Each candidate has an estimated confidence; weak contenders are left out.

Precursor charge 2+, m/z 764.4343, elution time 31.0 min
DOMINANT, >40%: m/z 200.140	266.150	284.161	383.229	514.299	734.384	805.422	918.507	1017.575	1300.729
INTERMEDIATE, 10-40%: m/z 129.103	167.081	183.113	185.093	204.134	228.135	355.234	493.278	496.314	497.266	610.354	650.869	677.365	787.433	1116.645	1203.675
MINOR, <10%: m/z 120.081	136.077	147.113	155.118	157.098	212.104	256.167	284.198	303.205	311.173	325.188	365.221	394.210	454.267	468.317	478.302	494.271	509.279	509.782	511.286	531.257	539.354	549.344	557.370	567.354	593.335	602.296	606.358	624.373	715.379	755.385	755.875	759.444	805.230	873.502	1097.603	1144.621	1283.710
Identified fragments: 147.113 y1; 204.134 y2; 303.205 y3; 514.299 y5; 677.365 y6; 734.384 y7; 805.422 y8; 918.507 y9; 1017.575 y10; 1116.645 y11; 1203.675 y12; 1300.729 y13; 650.869 y13 2+; 228.135 b2; 325.188 b3; 511.286 b5; 610.354 b6; 129.103 y1-H2O; 1283.710 y13-NH3; 394.210 b4-H2O; 493.278 b5-H2O; 593.335 b6-NH3; 200.140 a2; 157.098 int. VG; 167.081 int. PS-H2O; 185.093 int. PS; 212.104 int. PN; 266.150 int. PSV-H2O; 284.161 int. PSV; 284.198 int. VIA; 311.173 int. PNV; 383.229 int. PSVV; 496.314 int. PSVVI; 567.354 int. PSVVIA; 136.077 immonium Y
Best candidate: NLPSVVIAGYPNVGK 99%
Elemental formula: C70H114N18O20; Theoretical neutral mass: 1526.8457 Da; Backbone bonds with an ion: 12 of 14; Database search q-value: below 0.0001; Organism: Methanococcus maripaludis; Measured neutral mass: 1526.854 Da; Order taken from the database: N1-L2, P11-N12

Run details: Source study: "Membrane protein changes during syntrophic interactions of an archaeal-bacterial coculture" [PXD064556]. The study covers Nitratidesulfovibrio vulgaris str. Hildenborough and Methanococcus maripaludis S2. Digest: trypsin. Setup: Orbitrap Exploris 480, HCD.